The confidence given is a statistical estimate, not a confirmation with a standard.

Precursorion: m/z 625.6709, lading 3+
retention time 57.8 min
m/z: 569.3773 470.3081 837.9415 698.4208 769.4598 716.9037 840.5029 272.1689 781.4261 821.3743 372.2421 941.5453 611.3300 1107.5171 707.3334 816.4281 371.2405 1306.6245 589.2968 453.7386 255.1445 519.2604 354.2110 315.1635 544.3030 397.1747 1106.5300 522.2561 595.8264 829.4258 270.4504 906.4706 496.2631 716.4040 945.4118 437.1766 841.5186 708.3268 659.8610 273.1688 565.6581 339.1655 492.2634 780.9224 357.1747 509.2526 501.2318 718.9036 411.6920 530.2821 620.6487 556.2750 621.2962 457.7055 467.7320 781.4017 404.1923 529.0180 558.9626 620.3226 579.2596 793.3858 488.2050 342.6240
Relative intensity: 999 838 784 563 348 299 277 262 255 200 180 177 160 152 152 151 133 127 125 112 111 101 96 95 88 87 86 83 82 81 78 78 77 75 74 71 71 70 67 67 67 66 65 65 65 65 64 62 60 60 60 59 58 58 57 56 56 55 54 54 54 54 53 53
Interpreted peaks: no assignments
Leading candidate: no reliable match
Measured neutral mass: 1873.991 Da

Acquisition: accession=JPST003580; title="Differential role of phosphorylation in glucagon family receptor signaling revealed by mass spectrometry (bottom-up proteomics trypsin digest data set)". The sample derives from Homo sapiens. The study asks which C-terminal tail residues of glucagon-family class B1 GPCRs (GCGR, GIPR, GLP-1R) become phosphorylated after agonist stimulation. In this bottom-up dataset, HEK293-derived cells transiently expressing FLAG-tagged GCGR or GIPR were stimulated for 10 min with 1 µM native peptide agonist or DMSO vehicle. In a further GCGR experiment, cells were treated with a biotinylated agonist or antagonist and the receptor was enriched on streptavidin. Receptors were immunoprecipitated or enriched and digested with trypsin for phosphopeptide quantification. Sample conditions: strain: FreeStyle 293-F; material: cells; treatment: biotinylated GCGR antagonist; dose: 1 µM; time: 10 min. The proteins underwent trypsin digestion.